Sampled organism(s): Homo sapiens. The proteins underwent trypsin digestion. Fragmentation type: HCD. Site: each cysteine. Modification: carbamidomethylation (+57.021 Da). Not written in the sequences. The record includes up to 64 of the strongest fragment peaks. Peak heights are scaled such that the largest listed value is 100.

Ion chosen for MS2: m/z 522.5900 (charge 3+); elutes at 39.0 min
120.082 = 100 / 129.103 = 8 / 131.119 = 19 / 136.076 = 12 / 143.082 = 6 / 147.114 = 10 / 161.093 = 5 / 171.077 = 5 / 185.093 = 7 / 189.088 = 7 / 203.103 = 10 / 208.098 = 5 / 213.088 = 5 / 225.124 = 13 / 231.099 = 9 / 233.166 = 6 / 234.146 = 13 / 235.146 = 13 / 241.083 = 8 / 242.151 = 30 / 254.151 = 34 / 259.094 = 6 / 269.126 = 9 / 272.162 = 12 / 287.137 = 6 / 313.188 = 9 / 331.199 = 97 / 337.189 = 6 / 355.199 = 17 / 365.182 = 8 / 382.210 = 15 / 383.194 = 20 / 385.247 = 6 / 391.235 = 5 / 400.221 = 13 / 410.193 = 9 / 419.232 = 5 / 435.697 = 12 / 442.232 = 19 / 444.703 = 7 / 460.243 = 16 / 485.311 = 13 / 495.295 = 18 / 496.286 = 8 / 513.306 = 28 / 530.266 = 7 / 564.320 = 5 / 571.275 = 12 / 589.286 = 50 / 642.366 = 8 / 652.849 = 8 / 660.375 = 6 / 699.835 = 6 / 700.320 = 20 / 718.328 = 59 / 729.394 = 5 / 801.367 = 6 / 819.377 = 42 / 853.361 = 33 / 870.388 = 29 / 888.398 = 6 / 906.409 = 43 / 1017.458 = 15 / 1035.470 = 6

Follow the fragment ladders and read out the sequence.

Precursor m/z 522.5900 at 3+ works out to 1564.748 Da neutral mass.

y series, C-terminal residue first, counted from water plus a proton (19.018):
y1 147.114: +128.096 = K
y2 234.146: +87.032 = S
y3 331.199: +97.053 = P
y4 460.243: +129.044 = E
y5 589.286: +129.043 = E
y6 718.328: +129.042 = E
y7 819.377: +101.049 = T
y8 906.409: +87.032 = S
Intact peptide (MH+) less the final y ion: 659.35 = a stretch that the mass alone does not identify

Beginning at a proton (1.007), read the b ions from the N-terminus:
b2 242.151: +241.144 = a gap (could be L/I + Q, in either order)
b4 400.221: +158.070 = a gap (could be A + S, or G + T, in either order)
b5 513.306: +113.085 = L/I
b6 660.375: +147.069 = F

What the steps support is [gap 241.144][gap 158.070]LFSTEEEPSK; they leave the rest open. Read L as L or I.

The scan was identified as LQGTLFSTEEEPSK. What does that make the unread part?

Gap 241.144 -> LQ (241.143)
Gap 158.070 -> GT (158.069)
Calculated mass 1564.762 Da; observed 1564.748 Da.

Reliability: 90%
Ion assignments: 120.082 is immonium F; 129.103 is y1-H2O; 147.114 is y1; 161.093 is internal ST-CO; 171.077 is internal ST-H2O; 185.093 is internal PS; 189.088 is internal ST; 203.103 is internal TE-CO; 213.088 is internal TE-H2O; 225.124 is b2-NH3; 231.099 is internal TE; 234.146 is y2; 241.083 is internal EE-H2O; 242.151 is b2; 254.151 is internal GTL-H2O; 259.094 is internal EE; 269.126 is internal QGT-H2O; 272.162 is internal GTL; 287.137 is internal QGT; 313.188 is y3-H2O; 331.199 is y3; 382.210 is b4-H2O; 383.194 is b4-NH3; 400.221 is b4; 410.193 is y7++; 419.232 is internal GTLF; 442.232 is y4-H2O; 444.703 is y8-H2O++; 460.243 is y4; 485.311 is a5; 495.295 is b5-H2O; 513.306 is b5; 571.275 is y5-H2O; 589.286 is y5; 642.366 is b6-H2O; 660.375 is b6; 700.320 is y6-H2O; 718.328 is y6; 729.394 is b7-H2O; 801.367 is y7-H2O; 819.377 is y7; 888.398 is y8-H2O; 906.409 is y8; 1035.470 is y9-H2O